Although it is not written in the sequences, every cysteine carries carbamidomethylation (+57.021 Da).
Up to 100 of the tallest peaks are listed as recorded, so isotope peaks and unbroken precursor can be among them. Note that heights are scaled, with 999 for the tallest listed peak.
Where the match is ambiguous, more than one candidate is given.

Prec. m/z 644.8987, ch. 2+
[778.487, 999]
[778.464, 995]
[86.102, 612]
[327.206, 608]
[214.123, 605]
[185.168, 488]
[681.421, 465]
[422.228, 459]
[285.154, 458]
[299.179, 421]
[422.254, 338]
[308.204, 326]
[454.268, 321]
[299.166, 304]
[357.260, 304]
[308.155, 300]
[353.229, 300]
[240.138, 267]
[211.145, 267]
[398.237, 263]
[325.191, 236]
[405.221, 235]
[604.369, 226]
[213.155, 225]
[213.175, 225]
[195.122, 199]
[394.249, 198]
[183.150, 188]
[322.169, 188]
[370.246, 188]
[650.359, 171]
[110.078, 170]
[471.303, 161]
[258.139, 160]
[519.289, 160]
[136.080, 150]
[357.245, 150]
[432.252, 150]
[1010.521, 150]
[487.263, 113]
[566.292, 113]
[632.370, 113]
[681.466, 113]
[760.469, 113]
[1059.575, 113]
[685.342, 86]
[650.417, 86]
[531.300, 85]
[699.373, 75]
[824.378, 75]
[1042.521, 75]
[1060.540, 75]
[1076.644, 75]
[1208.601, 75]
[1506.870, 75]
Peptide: IVNALPPLNPLK
ID confidence: near certain
PTMs: none
Molecular formula: C61H105N15O15
Monoisotopic mass: 1287.7915 Da
Error: -6.7 ppm
Matched intensity: 38%
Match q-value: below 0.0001
Protein match: Ribosomal RNA small subunit methyltransferase A (rsmA, O25972)
Protein's organism: Helicobacter pylori
Observed mass: 1287.783 Da
Peak annotations: y3 (357.245), y4 (471.303), y6 (681.421), y7 (778.487), y10 (1076.644), b2 (213.155), b3 (327.206), b4 (398.237), y4-NH3 (454.268), y10-NH3 (1059.575), a2 (185.168), a4 (370.246), internal VNA (285.154), internal NAL (299.166), internal PLN (325.191), internal PPLNP (519.289), internal PPLNPL (632.370)

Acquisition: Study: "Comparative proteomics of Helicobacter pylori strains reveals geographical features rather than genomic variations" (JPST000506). Recorded for this sample: organism: Helicobacter pylori. Proteins were cut into peptides with trypsin.